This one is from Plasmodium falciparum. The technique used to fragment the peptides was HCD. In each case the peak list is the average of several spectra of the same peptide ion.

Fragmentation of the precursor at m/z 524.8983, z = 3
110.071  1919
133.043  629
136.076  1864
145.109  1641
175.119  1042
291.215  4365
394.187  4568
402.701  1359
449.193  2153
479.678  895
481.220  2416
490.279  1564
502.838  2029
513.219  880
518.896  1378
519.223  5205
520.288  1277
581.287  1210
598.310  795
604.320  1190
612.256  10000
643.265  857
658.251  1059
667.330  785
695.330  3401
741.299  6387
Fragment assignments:
175.12 y1 +R
449.19 y3 +C(cam)N
612.26 y4 +Y
741.30 y5 +E
658.25 y9++
581.29 b3 +(itraq4)-LYC(cam)
695.33 b4 +N
481.22 b6++ +HE
667.33 a4
518.90 p-H2O+++
519.22 p-NH3+++
110.07 imm. H
133.04 imm. C(cam)
136.08 imm. Y
145.11 cleaved tag
Assignment: (itraq4)-LYC(cam)NHEYC(cam)NR
Assignment confidence: 99%
Alternative assignments: nothing close
Formula: C63[13C]3H97N20[15N]O20S2 | Calculated monoisotopic mass: 1571.6731 Da | Matched intensity: 68% | Cleavages seen: 7 of 9 | Order not fixed by the main ion series: Y2-C3, C8-N9